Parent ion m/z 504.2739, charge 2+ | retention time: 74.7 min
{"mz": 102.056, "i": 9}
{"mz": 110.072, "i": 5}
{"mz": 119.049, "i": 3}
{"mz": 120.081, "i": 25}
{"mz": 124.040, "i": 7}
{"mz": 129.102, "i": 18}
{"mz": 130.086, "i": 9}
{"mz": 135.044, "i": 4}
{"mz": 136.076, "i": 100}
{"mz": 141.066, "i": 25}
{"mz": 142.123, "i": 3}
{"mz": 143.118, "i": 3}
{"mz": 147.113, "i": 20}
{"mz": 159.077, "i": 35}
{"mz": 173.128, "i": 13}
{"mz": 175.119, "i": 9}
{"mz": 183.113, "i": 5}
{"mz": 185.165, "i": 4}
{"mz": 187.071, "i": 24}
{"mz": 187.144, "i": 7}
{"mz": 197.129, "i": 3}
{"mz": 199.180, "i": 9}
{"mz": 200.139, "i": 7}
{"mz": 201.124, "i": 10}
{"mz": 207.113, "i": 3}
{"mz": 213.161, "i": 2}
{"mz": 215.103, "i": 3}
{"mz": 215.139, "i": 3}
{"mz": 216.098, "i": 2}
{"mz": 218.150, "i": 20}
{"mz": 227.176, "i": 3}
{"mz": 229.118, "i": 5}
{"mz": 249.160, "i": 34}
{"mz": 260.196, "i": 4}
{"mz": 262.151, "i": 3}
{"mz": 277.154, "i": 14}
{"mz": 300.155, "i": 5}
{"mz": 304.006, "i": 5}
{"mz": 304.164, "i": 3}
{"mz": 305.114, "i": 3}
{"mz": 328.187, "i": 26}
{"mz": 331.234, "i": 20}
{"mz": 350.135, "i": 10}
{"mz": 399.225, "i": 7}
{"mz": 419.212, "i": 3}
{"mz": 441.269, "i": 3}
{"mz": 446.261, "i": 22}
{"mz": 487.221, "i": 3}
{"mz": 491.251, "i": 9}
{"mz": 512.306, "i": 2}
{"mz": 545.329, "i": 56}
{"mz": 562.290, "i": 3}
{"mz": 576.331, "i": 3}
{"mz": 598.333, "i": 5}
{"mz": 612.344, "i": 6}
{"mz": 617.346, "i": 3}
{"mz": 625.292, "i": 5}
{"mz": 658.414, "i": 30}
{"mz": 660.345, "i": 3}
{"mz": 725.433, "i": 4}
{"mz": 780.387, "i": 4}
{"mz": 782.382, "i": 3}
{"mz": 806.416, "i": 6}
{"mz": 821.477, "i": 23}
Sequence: GEYIVDLAK
Probability correct: 99%
Share of listed intensity explained: 72% | Bond coverage: 7 of 8 | Protein match: Arginine--tRNA ligase (argS, A0ABN0B8T1) | Residues: 186-194 | Observed mass: 1006.533 Da | Residues the ladder does not order: G1-E2
Peak identities:
136.076  Imm-Y
545.329  y5
159.077  a2
249.160  internal YI-CO
658.414  y6
328.187  internal IVD
187.071  b2
821.477  y7
446.261  y4
218.150  y2
331.234  y3
147.113  y1
129.102  y1-H2O
277.154  internal YI
201.124  y2-NH3
350.135  b3
130.086  y1-NH3
491.251  internal YIVD
102.056  Imm-E
399.225  internal VDLA
200.139  y2-H2O
229.118  internal DL
300.155  internal DLA
185.165  internal IV-CO
215.103  internal VD
441.269  internal IVDL
562.290  b5
213.161  internal IV

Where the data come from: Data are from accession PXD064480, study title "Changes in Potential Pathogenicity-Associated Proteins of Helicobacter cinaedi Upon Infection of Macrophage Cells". Source species: Helicobacter cinaedi CCUG 18818 = ATCC BAA-847. Bacterial cells lysed in SDS/urea, reduced with DTT, alkylated with iodoacetamide, trypsin digested, StageTip desalted; nanoLC on 50 cm C18 column, Q Exactive HF-X DDA top-15 HCD; Mascot and X! Tandem search. Experimental condition: strain: ATCC BAA-847. Digestion enzyme: trypsin.